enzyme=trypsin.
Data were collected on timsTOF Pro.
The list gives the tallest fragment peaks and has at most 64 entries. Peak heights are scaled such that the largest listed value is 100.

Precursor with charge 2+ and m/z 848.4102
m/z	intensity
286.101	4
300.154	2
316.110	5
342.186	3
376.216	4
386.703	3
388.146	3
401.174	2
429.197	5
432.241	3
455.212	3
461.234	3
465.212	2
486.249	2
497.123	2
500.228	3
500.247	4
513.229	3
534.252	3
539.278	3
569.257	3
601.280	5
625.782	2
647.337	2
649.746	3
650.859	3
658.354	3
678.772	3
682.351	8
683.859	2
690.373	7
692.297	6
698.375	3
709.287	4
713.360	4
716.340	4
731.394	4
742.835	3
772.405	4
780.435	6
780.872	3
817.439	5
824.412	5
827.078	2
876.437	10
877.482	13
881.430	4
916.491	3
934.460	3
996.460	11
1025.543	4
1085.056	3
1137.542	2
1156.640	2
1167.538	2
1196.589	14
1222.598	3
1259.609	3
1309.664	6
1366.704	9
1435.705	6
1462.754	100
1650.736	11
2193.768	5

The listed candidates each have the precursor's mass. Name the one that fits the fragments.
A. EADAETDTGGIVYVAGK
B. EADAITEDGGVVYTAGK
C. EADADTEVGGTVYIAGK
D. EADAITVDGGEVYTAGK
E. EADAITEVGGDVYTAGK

Answer: D

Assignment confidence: very strong
What each peak is: {"1196.589": "y12", "996.460": "y10", "1309.664": "y13", "316.110": "b3", "601.280": "b6", "824.412": "y8", "376.216": "y4", "881.430": "y9", "500.228": "b5", "539.278": "y5"}